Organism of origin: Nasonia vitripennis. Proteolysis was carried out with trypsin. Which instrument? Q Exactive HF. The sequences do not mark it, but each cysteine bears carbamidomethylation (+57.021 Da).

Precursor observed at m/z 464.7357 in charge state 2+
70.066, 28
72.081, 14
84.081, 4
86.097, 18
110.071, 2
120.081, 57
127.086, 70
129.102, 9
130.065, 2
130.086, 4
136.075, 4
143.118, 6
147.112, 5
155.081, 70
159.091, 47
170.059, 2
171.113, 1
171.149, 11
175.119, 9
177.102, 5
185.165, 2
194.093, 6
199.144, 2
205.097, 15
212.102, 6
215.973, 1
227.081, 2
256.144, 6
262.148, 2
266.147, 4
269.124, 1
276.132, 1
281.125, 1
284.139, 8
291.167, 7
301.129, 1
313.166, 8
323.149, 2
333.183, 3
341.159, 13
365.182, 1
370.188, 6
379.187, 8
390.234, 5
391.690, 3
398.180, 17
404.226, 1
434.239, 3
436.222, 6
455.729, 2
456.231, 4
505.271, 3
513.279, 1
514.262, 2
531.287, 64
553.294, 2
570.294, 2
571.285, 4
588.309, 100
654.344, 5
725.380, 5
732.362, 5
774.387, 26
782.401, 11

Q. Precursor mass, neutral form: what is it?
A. A neutral mass of 927.457 Da follows from (m/z − 1.00728) × 2.

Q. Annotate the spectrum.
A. imm(P) at 70.07, a2 at 127.09, b2 at 155.08, imm(W) at 159.09, y1 at 175.12, internal PW-CO at 256.14, y2 at 262.15, y5²⁺ at 266.15, internal PW at 284.14, a3 at 313.17, b3-H2O at 323.15, y3 at 333.18, b3 at 341.16, a4 at 370.19, y7-NH3²⁺ at 379.19, b4 at 398.18, y4 at 434.24, y8²⁺ at 436.22, p-H2O²⁺ at 455.73, y5-H2O at 513.28, y5-NH3 at 514.26, y5 at 531.29, y6-H2O at 570.29, y6-NH3 at 571.29, y6 at 588.31, y7 at 774.39

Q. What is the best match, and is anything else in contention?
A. {"GPWGPTASR": "confident, 99%"}
Likely co-fragmented peptide: FGATYVGSK/2 at m/z 465.24, with y1 at 147.11, b2 at 205.10, b3 at 276.13, y3 at 291.17, y4 at 390.23, y5 at 553.29, y6 at 654.34, y7 at 725.38, y8 at 782.40